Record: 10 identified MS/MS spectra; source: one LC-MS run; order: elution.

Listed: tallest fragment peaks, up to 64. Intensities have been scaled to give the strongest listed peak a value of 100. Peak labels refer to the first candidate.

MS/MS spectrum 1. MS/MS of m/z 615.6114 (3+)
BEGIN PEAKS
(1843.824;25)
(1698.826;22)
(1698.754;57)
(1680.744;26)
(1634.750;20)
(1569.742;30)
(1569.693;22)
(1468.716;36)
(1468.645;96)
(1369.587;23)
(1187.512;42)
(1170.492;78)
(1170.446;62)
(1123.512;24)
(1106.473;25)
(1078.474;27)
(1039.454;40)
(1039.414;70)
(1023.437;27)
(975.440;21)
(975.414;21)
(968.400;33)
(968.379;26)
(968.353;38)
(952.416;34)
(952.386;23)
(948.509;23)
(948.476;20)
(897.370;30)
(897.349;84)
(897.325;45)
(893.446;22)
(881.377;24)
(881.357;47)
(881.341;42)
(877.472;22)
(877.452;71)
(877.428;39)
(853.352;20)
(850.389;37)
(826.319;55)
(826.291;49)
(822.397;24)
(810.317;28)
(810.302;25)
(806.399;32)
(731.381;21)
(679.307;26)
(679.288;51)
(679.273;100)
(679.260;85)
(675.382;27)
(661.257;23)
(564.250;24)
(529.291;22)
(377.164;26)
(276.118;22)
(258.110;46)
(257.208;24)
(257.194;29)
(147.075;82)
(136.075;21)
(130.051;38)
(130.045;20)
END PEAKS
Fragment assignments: y1-NH3 (130.051); immonium Y (136.075); y1 (147.075); y2-H2O (258.110); y2 (276.118); y3 (377.164); b4 (564.250); b5-H2O (661.257); b5 (679.273); y7 (806.399); b6 (826.291); y8 (877.452); b7 (897.349); y9 (948.476); b8 (968.379); b9-CH4SO (975.414); b9 (1039.414); b10 (1170.446); b12 (1369.587); b13 (1468.645); b14 (1569.693); b15-CH4SO (1634.750); b15-H2O (1680.744); b15 (1698.754)
Sequences that fit:
1. ERYDDM[Oxidation]AAAMKAVTEQ - 0.98
Modified residues: oxidation on M6 | Chemical formula: C75H121N21O29S2 | Measured neutral mass: 1843.812 Da

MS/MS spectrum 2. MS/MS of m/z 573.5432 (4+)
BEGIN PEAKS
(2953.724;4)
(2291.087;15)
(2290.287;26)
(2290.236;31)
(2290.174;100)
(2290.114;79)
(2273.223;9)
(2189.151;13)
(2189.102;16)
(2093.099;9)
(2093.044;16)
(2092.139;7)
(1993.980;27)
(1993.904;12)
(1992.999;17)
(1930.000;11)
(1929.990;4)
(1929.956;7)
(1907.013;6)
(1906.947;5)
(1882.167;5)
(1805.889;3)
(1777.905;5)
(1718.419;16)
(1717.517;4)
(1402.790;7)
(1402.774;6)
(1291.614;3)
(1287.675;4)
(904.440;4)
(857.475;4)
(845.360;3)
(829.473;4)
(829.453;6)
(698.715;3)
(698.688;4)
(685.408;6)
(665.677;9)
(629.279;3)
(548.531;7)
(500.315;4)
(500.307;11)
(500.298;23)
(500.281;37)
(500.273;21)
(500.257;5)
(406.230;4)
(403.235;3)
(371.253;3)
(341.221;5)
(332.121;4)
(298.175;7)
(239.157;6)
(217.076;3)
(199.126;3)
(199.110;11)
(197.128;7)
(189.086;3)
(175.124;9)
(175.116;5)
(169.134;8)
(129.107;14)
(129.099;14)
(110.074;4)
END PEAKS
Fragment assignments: y1 (175.116); b2 (199.110); b3 (298.175); y3 (403.235); y8-H2O(2+) (406.230); y4 (500.281); b6 (629.279); y6 (685.408); y8 (829.453); y13 (1402.774); y16 (1777.905); y17 (1906.947); y18-CH4SO (1929.990); y18 (1993.980); y19 (2093.044)
Sequences that fit:
1. TPVSEDM[Oxidation]LGRVFNGSGKPIDR - 0.99
Modified residues: oxidation on M7 | Chemical formula: C97H159N29O33S | Measured neutral mass: 2290.144 Da

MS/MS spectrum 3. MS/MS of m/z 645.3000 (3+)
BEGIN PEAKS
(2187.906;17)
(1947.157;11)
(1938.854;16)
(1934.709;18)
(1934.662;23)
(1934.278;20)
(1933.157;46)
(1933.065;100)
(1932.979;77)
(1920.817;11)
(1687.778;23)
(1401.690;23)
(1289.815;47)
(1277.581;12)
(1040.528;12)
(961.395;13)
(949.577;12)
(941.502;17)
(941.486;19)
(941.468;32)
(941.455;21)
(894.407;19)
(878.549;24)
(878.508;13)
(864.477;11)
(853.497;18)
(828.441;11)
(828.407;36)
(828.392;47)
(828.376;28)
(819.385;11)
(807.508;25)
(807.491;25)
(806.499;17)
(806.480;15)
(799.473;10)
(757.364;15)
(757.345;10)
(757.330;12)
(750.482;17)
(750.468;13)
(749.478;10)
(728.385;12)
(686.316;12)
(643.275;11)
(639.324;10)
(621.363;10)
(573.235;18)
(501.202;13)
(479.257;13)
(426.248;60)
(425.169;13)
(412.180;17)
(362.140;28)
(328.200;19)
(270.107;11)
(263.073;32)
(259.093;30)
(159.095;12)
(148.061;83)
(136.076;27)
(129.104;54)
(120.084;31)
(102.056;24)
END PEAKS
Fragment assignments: immonium E (102.056); y1 (148.061); b4-NH3 (412.180); b6 (686.316); b7 (757.345); b8 (828.392); b9 (941.468); b10 (1040.528); b13 (1401.690); b16 (1687.778)
Sequences that fit:
1. GKDQQEAALVDM[Oxidation]VNDGVE - 0.90
Modified residues: oxidation on M12 | Chemical formula: C78H128N22O33S | Measured neutral mass: 1932.878 Da

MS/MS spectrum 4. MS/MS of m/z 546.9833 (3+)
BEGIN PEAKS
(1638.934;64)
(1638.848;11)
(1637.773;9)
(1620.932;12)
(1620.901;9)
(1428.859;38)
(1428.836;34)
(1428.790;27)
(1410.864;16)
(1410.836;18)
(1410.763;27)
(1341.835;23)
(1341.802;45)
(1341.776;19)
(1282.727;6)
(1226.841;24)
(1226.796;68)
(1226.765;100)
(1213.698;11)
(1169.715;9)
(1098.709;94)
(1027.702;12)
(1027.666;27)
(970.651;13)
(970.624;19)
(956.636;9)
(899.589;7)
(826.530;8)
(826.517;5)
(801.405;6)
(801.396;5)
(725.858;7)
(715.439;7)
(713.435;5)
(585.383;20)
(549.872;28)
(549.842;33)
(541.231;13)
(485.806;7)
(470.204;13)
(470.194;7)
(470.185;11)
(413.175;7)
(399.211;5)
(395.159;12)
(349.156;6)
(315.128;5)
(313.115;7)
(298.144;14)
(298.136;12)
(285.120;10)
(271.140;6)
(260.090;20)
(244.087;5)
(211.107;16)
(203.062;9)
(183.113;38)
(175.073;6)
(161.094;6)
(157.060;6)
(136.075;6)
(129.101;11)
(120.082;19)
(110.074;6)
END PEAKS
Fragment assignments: y1-H2O (129.101); a2 (183.113); b2 (211.107); int(GAAA) (271.140); b3 (298.136); int(DGAA) (315.128); b4-H2O (395.159); b5 (470.185); b6 (541.231); y11(2+) (585.383); y6-NH3 (713.435); y7-NH3 (826.530); y8 (956.636); y9 (1027.666); y10 (1098.709); y12 (1226.765); y13 (1341.802); y14-H2O (1410.836); y14 (1428.836); precursor (1638.934)
Sequences that fit:
1. [Gln->pyro-Glu]-QVSDGAAAILLARRSK - 0.90
Modified residues: cyclisation to pyroglutamate on the N-terminus | Chemical formula: C70H123N23O22 | Measured neutral mass: 1637.928 Da

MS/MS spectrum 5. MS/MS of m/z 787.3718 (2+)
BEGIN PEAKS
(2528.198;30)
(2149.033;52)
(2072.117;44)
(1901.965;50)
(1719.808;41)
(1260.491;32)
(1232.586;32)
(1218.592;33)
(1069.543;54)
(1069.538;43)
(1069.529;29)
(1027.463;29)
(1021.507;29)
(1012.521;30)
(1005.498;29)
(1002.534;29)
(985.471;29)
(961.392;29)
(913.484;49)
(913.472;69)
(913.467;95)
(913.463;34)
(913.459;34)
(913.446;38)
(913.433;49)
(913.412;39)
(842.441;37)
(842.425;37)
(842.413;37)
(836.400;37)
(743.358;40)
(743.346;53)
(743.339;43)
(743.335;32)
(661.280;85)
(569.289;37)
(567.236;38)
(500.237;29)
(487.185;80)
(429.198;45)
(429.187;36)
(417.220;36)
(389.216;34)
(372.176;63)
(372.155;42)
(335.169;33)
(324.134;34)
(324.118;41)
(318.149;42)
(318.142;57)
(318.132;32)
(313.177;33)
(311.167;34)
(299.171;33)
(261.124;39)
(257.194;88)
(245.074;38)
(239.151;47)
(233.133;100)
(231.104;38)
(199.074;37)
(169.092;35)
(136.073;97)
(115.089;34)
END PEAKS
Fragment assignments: immonium Y (136.073); b2 (245.074); int(PYG) (318.142); b3-H2O (324.118); y3 (372.176); y4 (429.187); b4-H2O (487.185); b6 (661.280); y8 (743.346); y9 (842.413); y10 (913.459); y11 (1012.521); y12 (1069.543); y13 (1232.586)
Sequences that fit:
1. EDPYGVAVGGTVGHCL - 0.99
Modified residues: none | Chemical formula: C68H104N18O23S | Measured neutral mass: 1572.729 Da

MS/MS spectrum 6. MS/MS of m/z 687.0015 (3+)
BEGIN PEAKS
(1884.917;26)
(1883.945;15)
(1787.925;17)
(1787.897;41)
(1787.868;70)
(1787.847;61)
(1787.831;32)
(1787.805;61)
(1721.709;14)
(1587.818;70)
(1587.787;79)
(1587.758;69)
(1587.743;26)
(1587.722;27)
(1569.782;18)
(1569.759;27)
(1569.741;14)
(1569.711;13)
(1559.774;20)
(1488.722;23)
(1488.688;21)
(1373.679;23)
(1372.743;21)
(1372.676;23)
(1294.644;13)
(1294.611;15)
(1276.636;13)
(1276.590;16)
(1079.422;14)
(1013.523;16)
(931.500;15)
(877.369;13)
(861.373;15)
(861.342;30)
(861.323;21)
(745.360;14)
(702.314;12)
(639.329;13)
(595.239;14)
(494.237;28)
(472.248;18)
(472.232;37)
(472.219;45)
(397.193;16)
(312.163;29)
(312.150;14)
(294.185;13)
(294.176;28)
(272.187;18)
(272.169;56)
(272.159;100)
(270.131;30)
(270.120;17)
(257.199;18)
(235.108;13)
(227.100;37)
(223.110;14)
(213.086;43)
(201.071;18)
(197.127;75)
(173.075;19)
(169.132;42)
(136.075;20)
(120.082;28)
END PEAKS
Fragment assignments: immonium F (120.082); immonium Y (136.075); a2 (169.132); b2 (197.127); y3 (272.159); b3 (312.150); y5 (472.219); int(PPVPC) (494.237); b12-H2O (1276.590); b14 (1488.688); b15-H2O (1569.759); b15 (1587.758); b17 (1787.831)
Sequences that fit:
1. VPDPEFSGKSYSPPVPCPVG - 0.90
Modified residues: none | Chemical formula: C94H139N21O29S | Measured neutral mass: 2057.983 Da

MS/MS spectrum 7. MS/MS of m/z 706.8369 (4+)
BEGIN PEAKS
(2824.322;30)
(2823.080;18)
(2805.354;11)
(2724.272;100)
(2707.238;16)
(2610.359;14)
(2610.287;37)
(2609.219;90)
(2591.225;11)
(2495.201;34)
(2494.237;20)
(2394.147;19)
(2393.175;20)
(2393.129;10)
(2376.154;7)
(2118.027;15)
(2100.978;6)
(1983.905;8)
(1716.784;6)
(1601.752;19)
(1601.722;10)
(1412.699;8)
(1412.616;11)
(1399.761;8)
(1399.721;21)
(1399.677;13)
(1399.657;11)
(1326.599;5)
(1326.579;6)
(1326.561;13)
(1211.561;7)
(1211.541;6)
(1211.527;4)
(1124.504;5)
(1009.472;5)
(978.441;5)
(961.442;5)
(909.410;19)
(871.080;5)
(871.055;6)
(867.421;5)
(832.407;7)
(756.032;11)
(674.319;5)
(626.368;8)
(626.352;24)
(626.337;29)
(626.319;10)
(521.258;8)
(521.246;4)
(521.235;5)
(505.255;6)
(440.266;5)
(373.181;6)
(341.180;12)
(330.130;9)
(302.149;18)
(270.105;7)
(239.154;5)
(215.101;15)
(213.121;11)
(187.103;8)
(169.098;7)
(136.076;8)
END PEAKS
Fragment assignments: b2 (215.101); y2 (302.149); b3 (330.130); y3 (373.181); y5 (626.337); y19(3+) (756.032); y21(3+) (832.407); b17-NH3(2+) (961.442); y12 (1399.677); y14 (1601.752); y15 (1716.784); y18-H2O (2100.978); y20-H2O (2376.154); y20 (2394.147); y21 (2495.201); y23-H2O (2707.238); precursor (2824.322)
Sequences that fit:
1. VDDTQFVRFDSDAASQRMEPRAPW - 0.90
Modified residues: none | Chemical formula: C122H182N36O40S | Measured neutral mass: 2823.318 Da

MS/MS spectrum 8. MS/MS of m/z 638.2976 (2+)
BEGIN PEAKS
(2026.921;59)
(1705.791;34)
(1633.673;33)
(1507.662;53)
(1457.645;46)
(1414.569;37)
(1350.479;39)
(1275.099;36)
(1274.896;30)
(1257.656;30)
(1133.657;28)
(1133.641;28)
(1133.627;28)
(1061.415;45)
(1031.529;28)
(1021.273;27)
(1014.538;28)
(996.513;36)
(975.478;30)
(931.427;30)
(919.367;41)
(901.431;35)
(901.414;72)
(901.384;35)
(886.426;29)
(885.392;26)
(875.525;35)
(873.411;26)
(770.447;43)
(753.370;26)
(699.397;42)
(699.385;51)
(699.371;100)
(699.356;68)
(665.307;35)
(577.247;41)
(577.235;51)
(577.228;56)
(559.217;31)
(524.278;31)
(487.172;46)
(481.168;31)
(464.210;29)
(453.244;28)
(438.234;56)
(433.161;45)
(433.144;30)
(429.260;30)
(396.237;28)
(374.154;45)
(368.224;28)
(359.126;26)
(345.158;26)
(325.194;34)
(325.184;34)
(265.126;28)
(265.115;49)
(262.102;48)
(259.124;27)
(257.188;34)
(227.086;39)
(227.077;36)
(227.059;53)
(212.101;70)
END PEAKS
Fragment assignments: y2 (262.102); b4 (359.126); b6-H2O (559.217); b6 (577.228); y6 (699.371); y7-NH3 (753.370); a9 (873.411); b9 (901.414); y10 (1031.529)
Sequences that fit:
1. DEGGFAPNILEN - 0.90
Modified residues: none | Chemical formula: C55H82N14O21 | Measured neutral mass: 1274.581 Da

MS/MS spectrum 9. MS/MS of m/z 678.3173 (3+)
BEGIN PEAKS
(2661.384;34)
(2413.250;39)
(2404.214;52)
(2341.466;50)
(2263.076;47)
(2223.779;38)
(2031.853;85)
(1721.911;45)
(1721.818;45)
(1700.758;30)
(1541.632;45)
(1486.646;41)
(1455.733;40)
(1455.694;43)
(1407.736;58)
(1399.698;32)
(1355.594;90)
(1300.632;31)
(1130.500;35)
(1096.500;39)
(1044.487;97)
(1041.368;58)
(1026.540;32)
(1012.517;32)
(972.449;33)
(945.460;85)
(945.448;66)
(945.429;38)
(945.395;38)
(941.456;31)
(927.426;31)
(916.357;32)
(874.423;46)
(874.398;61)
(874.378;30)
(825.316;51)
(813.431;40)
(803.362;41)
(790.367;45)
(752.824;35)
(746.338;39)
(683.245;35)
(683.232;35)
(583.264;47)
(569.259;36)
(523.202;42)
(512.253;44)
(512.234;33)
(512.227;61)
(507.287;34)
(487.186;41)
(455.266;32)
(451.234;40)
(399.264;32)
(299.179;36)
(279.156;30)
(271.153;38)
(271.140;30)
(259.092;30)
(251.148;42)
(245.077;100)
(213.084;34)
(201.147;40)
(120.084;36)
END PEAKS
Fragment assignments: b2 (213.084); y2-NH3 (245.077); b5 (512.234); b6 (583.264); b7 (746.338); y8 (790.367); b8 (803.362); b9 (874.398); b10-H2O (927.426); b10 (945.429); b11 (1044.487); b14 (1300.632); b15 (1399.698)
Sequences that fit:
1. PDEAVAYGAAVQAGVLSGDQD - 0.90
Modified residues: none | Chemical formula: C86H133N23O34 | Measured neutral mass: 2031.930 Da

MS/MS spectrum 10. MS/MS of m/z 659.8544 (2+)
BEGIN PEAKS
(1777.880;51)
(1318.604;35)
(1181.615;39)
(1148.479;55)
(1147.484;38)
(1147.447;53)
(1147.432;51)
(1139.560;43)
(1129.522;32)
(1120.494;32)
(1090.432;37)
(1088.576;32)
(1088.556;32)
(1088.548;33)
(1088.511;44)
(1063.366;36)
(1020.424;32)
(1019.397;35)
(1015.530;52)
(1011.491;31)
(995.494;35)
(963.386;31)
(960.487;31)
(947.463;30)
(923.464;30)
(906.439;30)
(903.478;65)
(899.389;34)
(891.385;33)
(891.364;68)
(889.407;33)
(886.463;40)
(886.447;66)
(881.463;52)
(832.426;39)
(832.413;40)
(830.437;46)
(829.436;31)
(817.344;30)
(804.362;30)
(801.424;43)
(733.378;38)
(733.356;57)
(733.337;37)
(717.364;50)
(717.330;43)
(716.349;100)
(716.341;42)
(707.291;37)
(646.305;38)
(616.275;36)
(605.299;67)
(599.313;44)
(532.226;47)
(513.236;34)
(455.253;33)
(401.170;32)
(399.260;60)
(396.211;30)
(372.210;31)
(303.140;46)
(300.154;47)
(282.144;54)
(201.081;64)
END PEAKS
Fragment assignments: b3-H2O (282.144); b3 (300.154); b8 (733.356); b9 (832.426); b10 (960.487); b12 (1088.548)
Sequences that fit:
1. EAVAYGAAVQAGVL - 0.90
Modified residues: none | Chemical formula: C59H95N15O19 | Measured neutral mass: 1317.694 Da

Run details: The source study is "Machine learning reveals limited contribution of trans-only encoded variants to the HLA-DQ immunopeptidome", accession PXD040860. Sample origin: Homo sapiens. No protease was used to prepare these peptides. The instrument in this experiment was TripleTOF 5600.